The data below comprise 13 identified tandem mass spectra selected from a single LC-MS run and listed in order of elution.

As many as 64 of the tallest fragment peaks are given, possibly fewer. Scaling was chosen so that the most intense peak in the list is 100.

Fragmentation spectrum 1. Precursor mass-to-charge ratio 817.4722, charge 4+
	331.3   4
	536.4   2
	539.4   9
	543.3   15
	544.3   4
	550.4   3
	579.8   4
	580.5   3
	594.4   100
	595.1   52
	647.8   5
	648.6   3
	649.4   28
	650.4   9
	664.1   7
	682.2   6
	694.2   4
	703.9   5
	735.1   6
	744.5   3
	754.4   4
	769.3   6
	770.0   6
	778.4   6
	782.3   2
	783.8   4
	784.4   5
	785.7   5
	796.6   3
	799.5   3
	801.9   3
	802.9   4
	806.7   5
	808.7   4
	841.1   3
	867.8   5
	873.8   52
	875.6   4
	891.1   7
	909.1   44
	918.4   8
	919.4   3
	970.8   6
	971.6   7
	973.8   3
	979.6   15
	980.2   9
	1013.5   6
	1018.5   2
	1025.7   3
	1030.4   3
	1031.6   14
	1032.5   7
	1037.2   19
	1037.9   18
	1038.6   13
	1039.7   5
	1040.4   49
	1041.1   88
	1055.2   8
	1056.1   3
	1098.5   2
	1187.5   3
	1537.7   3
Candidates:
  [+229.1629]-TPDGNK[+229.1629]SPAPK[+229.1629]PSDLRPGDVSSK[+229.1629], probability 90%
Modifications: a TMT 6/10/11-plex tag on the N-terminus, a TMT 6/10/11-plex tag on K6, a TMT 6/10/11-plex tag on K11 and a TMT 6/10/11-plex tag on K23
Explained peaks: 331.3 = b1, 536.4 = b6 2+, 543.3 = b3, 544.3 = b3 isotope, 550.4 = y3, 579.8 = b7 2+, 594.4 = y9 2+ or b11 3+, 649.4 = y4, 650.4 = y4 isotope, 664.1 = b9 2+, 873.8 = b19 3+, 891.1 = b11 2+, 909.1 = y20 3+, 918.4 = y7, 919.4 = y7 isotope, 979.6 = y22 3+, 1031.6 = b14-H2O 2+, 1041.1 = b14 2+, 1055.2 = y16 2+, 1098.5 = y17 2+

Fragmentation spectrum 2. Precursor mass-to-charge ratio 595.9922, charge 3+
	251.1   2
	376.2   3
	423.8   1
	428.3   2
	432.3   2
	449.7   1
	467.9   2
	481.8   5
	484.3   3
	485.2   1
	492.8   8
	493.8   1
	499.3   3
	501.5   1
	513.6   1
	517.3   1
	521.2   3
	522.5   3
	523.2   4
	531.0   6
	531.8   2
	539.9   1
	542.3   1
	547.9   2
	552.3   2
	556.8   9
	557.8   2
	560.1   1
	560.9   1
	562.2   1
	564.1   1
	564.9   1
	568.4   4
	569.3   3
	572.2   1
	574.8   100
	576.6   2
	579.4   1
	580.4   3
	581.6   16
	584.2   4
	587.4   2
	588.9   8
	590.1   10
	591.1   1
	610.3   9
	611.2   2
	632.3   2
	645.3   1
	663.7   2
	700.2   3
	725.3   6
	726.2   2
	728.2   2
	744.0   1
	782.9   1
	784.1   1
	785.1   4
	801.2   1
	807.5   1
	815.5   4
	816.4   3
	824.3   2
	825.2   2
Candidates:
  [+229.1629]-RDSQM[+15.9949]VVDSFK[+229.1629], probability 99%
Modifications: a TMT 6/10/11-plex tag on the N-terminus, oxidation on M5 and a TMT 6/10/11-plex tag on K11
Explained peaks: 376.2 = y1, 432.3 = b5 2+, 481.8 = b6 2+, 523.2 = y2, 588.9 = b8 2+, 590.1 = precursor-H2O 3+, 610.3 = y3, 611.2 = y3 isotope, 632.3 = b9 2+, 725.3 = y4, 726.2 = y4 isotope, 824.3 = y5

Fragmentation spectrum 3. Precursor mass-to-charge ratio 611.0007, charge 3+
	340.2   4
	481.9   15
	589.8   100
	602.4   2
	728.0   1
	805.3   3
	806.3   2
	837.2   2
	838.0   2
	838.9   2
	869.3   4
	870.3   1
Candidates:
  [+229.1629]-M[+15.9949]YSIEPADRFK[+229.1629], probability 90%
Modifications: a TMT 6/10/11-plex tag on the N-terminus, oxidation on M1 and a TMT 6/10/11-plex tag on K11
Explained peaks: 340.2 = y3 2+, 481.9 = y6 2+, 869.3 = b5, 870.3 = b5 isotope

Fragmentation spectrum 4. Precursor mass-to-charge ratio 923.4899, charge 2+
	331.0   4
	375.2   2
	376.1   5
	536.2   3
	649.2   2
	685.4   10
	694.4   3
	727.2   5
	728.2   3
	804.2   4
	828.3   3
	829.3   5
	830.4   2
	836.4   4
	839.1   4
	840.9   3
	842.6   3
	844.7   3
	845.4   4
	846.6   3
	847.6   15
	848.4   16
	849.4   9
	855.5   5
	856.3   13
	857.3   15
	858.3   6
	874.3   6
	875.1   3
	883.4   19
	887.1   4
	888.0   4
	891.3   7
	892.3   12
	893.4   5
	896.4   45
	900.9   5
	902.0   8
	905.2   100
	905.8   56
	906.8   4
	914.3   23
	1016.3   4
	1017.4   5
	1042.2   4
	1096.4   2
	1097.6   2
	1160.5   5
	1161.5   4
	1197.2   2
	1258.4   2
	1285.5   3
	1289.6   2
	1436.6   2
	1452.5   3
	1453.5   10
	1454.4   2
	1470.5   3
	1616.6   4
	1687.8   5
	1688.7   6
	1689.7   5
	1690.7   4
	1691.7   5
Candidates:
  [+229.1629]-GITSSEEYTLC[+57.0215]K[+229.1629], probability 90%
Modifications: a TMT 6/10/11-plex tag on the N-terminus, carbamidomethylation on C11 and a TMT 6/10/11-plex tag on K12
Explained peaks: 376.1 = y1, 536.2 = y2, 649.2 = y3, 896.4 = y5-NH3, 914.3 = precursor-H2O 2+, 1096.4 = b8

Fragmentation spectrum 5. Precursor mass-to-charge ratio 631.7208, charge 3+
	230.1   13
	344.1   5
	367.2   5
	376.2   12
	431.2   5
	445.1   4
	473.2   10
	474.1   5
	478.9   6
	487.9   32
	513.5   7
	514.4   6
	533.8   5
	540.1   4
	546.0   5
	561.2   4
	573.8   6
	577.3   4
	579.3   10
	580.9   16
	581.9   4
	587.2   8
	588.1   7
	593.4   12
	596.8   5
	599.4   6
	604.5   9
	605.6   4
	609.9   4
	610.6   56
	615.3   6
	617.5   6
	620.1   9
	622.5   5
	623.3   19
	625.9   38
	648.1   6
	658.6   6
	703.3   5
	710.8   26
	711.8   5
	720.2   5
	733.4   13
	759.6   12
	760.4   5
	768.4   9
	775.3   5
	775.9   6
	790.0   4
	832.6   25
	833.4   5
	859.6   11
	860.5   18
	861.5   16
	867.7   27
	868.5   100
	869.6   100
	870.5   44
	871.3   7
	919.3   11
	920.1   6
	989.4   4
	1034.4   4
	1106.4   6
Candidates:
  [+229.1629]-NEFLGELQK[+229.1629]K[+229.1629], probability 99%
Modifications: a TMT 6/10/11-plex tag on the N-terminus, a TMT 6/10/11-plex tag on K9 and a TMT 6/10/11-plex tag on K10
Explained peaks: 344.1 = b1, 376.2 = y1, 431.2 = y3 2+, 445.1 = a2, 473.2 = b2, 487.9 = y4 2+, 580.9 = y6 2+ or b8 2+, 620.1 = b3, 625.9 = precursor-H2O 3+, 710.8 = y8 2+, 733.4 = y2 or b4, 759.6 = b9 2+, 775.3 = y9 2+, 861.5 = y3, 919.3 = b6, 920.1 = b6 isotope

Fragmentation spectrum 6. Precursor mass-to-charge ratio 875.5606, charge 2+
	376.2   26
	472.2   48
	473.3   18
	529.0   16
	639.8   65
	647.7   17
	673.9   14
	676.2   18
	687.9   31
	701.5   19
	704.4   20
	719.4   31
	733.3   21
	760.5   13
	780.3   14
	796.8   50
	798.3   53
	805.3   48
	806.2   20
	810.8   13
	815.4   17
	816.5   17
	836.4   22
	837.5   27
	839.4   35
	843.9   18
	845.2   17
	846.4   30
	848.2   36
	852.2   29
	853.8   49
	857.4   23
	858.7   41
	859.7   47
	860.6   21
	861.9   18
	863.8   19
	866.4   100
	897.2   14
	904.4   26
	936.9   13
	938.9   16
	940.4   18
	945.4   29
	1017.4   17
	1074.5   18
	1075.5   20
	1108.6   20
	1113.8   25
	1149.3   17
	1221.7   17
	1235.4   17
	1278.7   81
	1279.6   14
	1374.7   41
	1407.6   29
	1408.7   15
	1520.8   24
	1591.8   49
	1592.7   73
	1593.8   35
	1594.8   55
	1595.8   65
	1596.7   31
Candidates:
  [+229.1629]-IEGFEVLK[+229.1629]K[+229.1629], probability 99%
Modifications: a TMT 6/10/11-plex tag on the N-terminus, a TMT 6/10/11-plex tag on K8 and a TMT 6/10/11-plex tag on K9
Explained peaks: 376.2 = y1, 472.2 = b2, 473.3 = b2 isotope, 639.8 = y7 2+, 676.2 = b4, 687.9 = b8 2+, 704.4 = y8 2+, 733.3 = y2, 805.3 = b5, 806.2 = b5 isotope, 846.4 = y3, 866.4 = precursor-H2O 2+, 904.4 = b6, 1017.4 = b7, 1074.5 = y5, 1221.7 = y6, 1278.7 = y7, 1279.6 = y7 isotope, 1374.7 = b8, 1407.6 = y8, 1408.7 = y8 isotope

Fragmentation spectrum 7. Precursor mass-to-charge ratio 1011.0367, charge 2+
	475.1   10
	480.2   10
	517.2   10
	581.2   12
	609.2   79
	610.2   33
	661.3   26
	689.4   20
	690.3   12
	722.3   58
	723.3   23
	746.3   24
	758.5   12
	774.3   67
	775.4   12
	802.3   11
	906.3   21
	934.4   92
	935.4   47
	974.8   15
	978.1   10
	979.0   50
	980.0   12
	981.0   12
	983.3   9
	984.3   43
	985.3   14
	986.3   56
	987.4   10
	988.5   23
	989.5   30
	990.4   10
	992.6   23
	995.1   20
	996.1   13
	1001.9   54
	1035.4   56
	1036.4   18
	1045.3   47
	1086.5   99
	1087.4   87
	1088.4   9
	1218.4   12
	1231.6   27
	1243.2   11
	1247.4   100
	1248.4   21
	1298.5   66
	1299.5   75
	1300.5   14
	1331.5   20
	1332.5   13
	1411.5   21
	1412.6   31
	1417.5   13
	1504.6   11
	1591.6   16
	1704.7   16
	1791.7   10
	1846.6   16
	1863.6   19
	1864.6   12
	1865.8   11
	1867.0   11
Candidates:
  [+229.1629]-SLSSGIPDEFIC[+57.0215]PITR, probability 95%
Modifications: a TMT 6/10/11-plex tag on the N-terminus and carbamidomethylation on C12
Explained peaks: 517.2 = b3, 661.3 = b5, 746.3 = a6, 774.3 = b6, 775.4 = b6 isotope, 906.3 = y7, 986.3 = b8, 987.4 = b8 isotope, 1001.9 = precursor-H2O 2+, 1035.4 = y8, 1036.4 = y8 isotope, 1247.4 = y10, 1248.4 = y10 isotope, 1417.5 = y12, 1504.6 = y13, 1591.6 = y14, 1704.7 = y15

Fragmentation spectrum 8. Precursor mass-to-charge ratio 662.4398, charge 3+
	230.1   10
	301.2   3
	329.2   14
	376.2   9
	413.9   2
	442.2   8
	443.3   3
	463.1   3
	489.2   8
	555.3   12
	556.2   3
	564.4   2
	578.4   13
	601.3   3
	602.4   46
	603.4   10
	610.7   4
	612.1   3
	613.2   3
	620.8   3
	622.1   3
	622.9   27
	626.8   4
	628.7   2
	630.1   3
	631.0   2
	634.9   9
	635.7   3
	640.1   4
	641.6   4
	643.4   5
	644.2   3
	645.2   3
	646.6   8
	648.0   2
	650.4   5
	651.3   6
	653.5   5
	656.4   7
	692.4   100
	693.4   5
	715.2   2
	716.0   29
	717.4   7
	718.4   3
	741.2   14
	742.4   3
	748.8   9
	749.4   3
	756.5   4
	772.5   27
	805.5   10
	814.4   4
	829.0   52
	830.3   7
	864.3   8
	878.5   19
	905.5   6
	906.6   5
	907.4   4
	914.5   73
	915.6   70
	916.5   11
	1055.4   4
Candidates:
  [+229.1629]-VILGEGK[+229.1629]LDILK[+229.1629], probability 99%
Modifications: a TMT 6/10/11-plex tag on the N-terminus, a TMT 6/10/11-plex tag on K7 and a TMT 6/10/11-plex tag on K12
Explained peaks: 301.2 = a1, 329.2 = b1, 376.2 = y1, 442.2 = b2, 443.3 = b2 isotope, 489.2 = y2, 555.3 = b3, 556.2 = b3 isotope, 578.4 = b7 2+, 602.4 = y3, 603.4 = y3 isotope, 622.9 = y7 2+, 634.9 = b8 2+, 692.4 = b9 2+, 716.0 = y9 2+, 717.4 = y4, 718.4 = y4 isotope, 748.8 = b10 2+, 772.5 = y10 2+, 805.5 = b11 2+, 829.0 = y11 2+

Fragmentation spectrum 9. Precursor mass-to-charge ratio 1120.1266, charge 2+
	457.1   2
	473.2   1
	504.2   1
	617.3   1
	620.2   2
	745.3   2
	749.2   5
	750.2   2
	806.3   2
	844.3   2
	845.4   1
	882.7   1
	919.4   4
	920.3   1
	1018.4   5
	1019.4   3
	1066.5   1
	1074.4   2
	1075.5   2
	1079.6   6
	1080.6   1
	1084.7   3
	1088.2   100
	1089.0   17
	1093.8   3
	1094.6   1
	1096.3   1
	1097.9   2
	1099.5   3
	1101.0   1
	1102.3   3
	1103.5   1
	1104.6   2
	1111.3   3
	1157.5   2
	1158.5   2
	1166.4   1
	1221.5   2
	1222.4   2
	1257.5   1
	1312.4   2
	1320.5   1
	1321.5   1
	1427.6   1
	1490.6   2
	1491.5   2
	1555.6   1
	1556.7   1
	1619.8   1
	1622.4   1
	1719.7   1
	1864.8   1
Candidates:
  [+229.1629]-NLYEGLVM[+15.9949]TEVQIQK[+229.1629], probability 90%
Modifications: a TMT 6/10/11-plex tag on the N-terminus, oxidation on M8 and a TMT 6/10/11-plex tag on K15
Explained peaks: 617.3 = y3, 620.2 = b3, 745.3 = y4, 749.2 = b4, 750.2 = b4 isotope, 919.4 = b6, 920.3 = b6 isotope, 1018.4 = b7, 1019.4 = b7 isotope, 1074.4 = y7, 1075.5 = y7 isotope, 1221.5 = y8, 1222.4 = y8 isotope

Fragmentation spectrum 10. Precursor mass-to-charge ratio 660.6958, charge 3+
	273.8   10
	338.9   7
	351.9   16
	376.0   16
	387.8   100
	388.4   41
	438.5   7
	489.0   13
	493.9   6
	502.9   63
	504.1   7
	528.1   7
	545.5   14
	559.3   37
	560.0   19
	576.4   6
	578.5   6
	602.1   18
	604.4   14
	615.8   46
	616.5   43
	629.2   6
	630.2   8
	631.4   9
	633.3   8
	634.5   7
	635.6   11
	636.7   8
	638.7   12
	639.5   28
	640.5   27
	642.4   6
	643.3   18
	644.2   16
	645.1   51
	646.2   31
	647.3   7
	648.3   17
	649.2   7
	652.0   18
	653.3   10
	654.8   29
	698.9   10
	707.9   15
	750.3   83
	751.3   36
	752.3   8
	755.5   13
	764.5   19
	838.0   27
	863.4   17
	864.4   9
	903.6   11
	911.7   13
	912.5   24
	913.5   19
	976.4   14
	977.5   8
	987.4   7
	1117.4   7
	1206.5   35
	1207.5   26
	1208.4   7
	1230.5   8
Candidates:
  [+229.1629]-C[+57.0215]RIDTEILPSLFMR, probability 99%
Modifications: a TMT 6/10/11-plex tag on the N-terminus and carbamidomethylation on C1
Explained peaks: 273.8 = b2 2+, 387.8 = b4 2+, 438.5 = b5 2+, 489.0 = y8 2+, 502.9 = b6 2+, 528.1 = b2-H2O, 559.3 = b7 2+, 615.8 = b8 2+, 631.4 = a3, 642.4 = b3-NH3, 653.3 = y5, 654.8 = precursor-H2O 3+, 698.9 = b10-H2O 2+, 707.9 = b10 2+, 750.3 = y6, 751.3 = y6 isotope, 755.5 = b11-H2O 2+, 764.5 = b11 2+, 838.0 = b12 2+, 863.4 = y7, 864.4 = y7 isotope, 903.6 = b13 2+, 976.4 = y8, 977.5 = y8 isotope, 987.4 = b6-NH3, 1117.4 = b7, 1206.5 = y10, 1207.5 = y10 isotope, 1230.5 = b8

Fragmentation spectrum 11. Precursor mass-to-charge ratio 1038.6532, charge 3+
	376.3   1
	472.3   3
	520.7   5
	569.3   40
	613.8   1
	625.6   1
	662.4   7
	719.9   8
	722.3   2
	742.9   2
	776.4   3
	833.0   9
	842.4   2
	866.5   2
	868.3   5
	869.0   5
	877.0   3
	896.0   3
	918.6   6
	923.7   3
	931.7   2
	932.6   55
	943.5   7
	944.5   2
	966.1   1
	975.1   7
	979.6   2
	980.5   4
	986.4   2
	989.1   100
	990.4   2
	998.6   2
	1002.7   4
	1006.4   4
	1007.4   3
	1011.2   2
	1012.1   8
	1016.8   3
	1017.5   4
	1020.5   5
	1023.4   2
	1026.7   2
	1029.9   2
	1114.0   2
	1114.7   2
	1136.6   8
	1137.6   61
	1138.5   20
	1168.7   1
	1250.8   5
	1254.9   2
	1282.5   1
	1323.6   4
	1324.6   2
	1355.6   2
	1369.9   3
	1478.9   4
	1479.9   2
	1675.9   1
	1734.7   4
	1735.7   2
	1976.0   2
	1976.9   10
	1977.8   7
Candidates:
  [+229.1629]-TLVAVERPLDDIIAQLPPPIK[+229.1629]K[+229.1629], probability 99%
Modifications: a TMT 6/10/11-plex tag on the N-terminus, a TMT 6/10/11-plex tag on K21 and a TMT 6/10/11-plex tag on K22
Explained peaks: 472.3 = y4 2+, 520.7 = y5 2+, 569.3 = y6 2+, 662.4 = b10 2+, 719.9 = b11 2+, 776.4 = b12 2+, 833.0 = b13 2+, 842.4 = b6, 868.3 = b14 2+, 896.0 = y12 2+, 932.6 = b15 2+, 943.5 = y4, 944.5 = y4 isotope, 989.1 = b16 2+, 1136.6 = y16 2+, 1137.6 = y6, 1138.5 = y6 isotope, 1323.6 = b10, 1324.6 = b10 isotope, 1369.9 = b21 2+, 1976.9 = b16, 1977.8 = b16 isotope

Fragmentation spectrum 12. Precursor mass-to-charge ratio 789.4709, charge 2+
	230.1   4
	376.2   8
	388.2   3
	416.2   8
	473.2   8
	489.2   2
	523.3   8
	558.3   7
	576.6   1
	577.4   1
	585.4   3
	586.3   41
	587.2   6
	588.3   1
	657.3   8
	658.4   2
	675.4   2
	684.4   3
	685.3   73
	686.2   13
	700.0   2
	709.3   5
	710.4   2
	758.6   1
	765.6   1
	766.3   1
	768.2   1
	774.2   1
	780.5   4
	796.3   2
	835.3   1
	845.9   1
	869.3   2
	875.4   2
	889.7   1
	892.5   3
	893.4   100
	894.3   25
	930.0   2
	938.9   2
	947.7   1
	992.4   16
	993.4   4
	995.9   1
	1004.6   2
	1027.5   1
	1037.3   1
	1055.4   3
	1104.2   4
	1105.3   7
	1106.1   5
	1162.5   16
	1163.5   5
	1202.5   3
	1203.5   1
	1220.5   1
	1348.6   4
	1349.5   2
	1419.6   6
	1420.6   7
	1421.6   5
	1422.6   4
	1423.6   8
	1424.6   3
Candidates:
  [+229.1629]-WGLVPSWFK[+229.1629], probability 99%
Modifications: a TMT 6/10/11-plex tag on the N-terminus and a TMT 6/10/11-plex tag on K9
Explained peaks: 376.2 = y1, 388.2 = a1, 416.2 = b1, 473.2 = b2, 523.3 = y2, 558.3 = a3, 586.3 = b3, 587.2 = b3 isotope, 657.3 = a4, 685.3 = b4, 686.2 = b4 isotope, 709.3 = y3, 710.4 = y3 isotope, 780.5 = precursor-H2O 2+, 796.3 = y4, 869.3 = b6, 875.4 = y5-H2O, 893.4 = y5, 894.3 = y5 isotope, 992.4 = y6, 993.4 = y6 isotope, 1055.4 = b7, 1162.5 = y8, 1163.5 = y8 isotope, 1202.5 = b8, 1203.5 = b8 isotope

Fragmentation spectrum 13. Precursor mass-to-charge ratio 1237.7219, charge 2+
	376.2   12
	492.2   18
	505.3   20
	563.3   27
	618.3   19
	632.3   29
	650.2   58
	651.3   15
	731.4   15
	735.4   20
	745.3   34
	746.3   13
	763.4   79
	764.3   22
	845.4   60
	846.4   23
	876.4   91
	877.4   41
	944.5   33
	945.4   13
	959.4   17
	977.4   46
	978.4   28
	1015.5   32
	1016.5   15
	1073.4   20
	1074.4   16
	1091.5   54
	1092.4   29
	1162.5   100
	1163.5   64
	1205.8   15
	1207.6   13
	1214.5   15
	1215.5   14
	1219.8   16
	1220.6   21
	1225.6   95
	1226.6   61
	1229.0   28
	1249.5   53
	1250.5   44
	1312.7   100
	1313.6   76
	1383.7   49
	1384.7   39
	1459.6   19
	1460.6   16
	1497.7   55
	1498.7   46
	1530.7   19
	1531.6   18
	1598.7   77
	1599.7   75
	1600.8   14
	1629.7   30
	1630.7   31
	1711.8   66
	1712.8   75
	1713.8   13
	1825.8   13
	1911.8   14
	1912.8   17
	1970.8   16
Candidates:
  [+229.1629]-DFASILTNASPLAVNLLEK[+229.1629], probability 99%
Modifications: a TMT 6/10/11-plex tag on the N-terminus and a TMT 6/10/11-plex tag on K19
Explained peaks: 376.2 = y1, 492.2 = b2, 505.3 = y2, 563.3 = b3, 618.3 = y3, 632.3 = b4-H2O, 650.2 = b4, 651.3 = b4 isotope, 731.4 = y4, 735.4 = a5, 745.3 = b5-H2O, 746.3 = b5-H2O isotope, 763.4 = b5, 764.3 = b5 isotope, 845.4 = y5, 846.4 = y5 isotope, 876.4 = b6, 877.4 = b6 isotope, 944.5 = y6, 945.4 = y6 isotope, 959.4 = b7-H2O, 977.4 = b7, 978.4 = b7 isotope, 1015.5 = y7, 1016.5 = y7 isotope, 1073.4 = b8-H2O, 1091.5 = b8, 1092.4 = b8 isotope, 1162.5 = b9, 1163.5 = b9 isotope, 1207.6 = y9-H2O, 1225.6 = y9, 1226.6 = y9 isotope, 1249.5 = b10, 1250.5 = b10 isotope, 1312.7 = y10, 1313.6 = y10 isotope, 1383.7 = y11, 1384.7 = y11 isotope, 1459.6 = b12, 1460.6 = b12 isotope, 1497.7 = y12, 1498.7 = y12 isotope, 1530.7 = b13, 1531.6 = b13 isotope, 1598.7 = y13, 1599.7 = y13 isotope, 1629.7 = b14, 1630.7 = b14 isotope, 1711.8 = y14, 1712.8 = y14 isotope

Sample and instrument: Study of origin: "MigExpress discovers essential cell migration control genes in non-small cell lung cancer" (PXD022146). Species sampled: Homo sapiens. Sample conditions: material: cultured cells (cell lysate); medium: RPMI with 10% FBS. The enzyme used for digestion was trypsin. Acquired on Orbitrap Fusion Lumos with CID. Low-resolution MS/MS; allow 0.5 m/z on fragment masses.